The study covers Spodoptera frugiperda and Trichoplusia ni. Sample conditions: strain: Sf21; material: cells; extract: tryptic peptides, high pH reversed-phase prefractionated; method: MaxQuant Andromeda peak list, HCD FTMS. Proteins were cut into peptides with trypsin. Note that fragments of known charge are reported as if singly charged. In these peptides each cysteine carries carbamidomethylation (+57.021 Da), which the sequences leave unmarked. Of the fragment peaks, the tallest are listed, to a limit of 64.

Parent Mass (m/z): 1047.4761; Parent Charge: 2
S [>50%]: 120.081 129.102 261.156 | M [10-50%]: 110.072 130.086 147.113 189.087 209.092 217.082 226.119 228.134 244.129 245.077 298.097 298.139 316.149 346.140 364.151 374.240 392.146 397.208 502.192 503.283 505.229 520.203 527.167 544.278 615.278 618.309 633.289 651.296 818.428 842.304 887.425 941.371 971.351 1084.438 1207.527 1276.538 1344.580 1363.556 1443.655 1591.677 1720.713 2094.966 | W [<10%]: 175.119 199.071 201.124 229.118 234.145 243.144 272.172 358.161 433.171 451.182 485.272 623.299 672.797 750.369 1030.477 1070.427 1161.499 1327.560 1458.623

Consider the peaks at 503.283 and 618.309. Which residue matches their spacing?
Subtraction gives 115.026, which matches the residue mass of aspartate (D) (115.027).

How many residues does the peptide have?
Residues: 18.

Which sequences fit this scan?
1. DTFSSLVHCNDSIDEINK [99%]

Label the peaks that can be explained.
261.156: y2; 129.102: y1-H2O; 120.081: immonium F; 1344.580: y11; 245.077: internal DE; 346.140: b3-H2O; 147.113: y1; 244.129: y2-NH3; 1207.527: y10; 1720.713: b15; 217.082: b2; 633.289: b6-H2O; 374.240: y3; 110.072: immonium H; 503.283: y4; 130.086: y1-NH3; 618.309: y5; 1591.677: b14; 1443.655: y12; 1363.556: b12; 520.203: b5-H2O; 651.296: b6; 527.167: internal HCND; 1276.538: b11; 818.428: y7; 887.425: b8; 298.139: internal DSI-H2O; 228.134: internal IN; 364.151: b3; 298.097: internal HC; 189.087: a2; 316.149: internal DSI; 451.182: b4; 485.272: y4-H2O; 1327.560: y11-NH3; 201.124: internal SL; 243.144: y2-H2O; 672.797: y11++; 1030.477: y9-NH3; 433.171: b4-H2O; 358.161: internal IDE; 1161.499: b10; 750.369: b7; 1458.623: b13-H2O; 229.118: internal ID; 199.071: b2-H2O